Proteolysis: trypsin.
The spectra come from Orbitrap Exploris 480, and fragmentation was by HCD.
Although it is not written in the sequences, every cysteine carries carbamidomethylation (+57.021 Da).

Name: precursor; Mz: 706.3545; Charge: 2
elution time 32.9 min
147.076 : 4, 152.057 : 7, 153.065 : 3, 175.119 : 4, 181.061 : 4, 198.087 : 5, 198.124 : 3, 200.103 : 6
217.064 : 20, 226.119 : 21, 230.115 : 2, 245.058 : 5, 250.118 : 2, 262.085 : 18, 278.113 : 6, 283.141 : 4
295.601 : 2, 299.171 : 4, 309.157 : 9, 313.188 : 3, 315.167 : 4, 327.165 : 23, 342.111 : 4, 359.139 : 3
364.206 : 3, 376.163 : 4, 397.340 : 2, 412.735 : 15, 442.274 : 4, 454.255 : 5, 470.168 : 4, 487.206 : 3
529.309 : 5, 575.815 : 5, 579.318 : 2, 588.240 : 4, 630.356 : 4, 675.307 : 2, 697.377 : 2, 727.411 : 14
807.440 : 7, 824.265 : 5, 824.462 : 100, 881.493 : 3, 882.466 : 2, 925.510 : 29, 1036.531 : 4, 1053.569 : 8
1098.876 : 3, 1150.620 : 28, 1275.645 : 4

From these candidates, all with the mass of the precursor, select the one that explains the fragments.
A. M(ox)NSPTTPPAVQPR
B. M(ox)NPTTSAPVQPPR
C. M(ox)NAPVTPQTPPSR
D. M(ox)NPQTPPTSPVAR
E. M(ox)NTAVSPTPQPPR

Answer: D (M(ox)NPQTPPTSPVAR).

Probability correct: 99%
Identified fragments: y1 = 175.12 | b2-CH4SO = 198.09 | internal-PQ-CO = 198.12 | internal-PQ = 226.12 | internal-QT = 230.12 | b2-NH3 = 245.06 | b2 = 262.09 | internal-PQT-H2O = 309.16 | internal-PQT = 327.17 | b3-NH3 = 342.11 | b3 = 359.14 | y7++ = 364.21 | y8++ = 412.74 | y4 = 442.27 | y9-H2O++ = 454.26 | b4-NH3 = 470.17 | y5 = 529.31 | y11++ = 575.82 | internal-PPTSPV = 579.32 | b5 = 588.24 | y6 = 630.36 | y7 = 727.41 | y8-NH3 = 807.44 | y8 = 824.46 | y9 = 925.51 | y10 = 1053.57 | y11 = 1150.62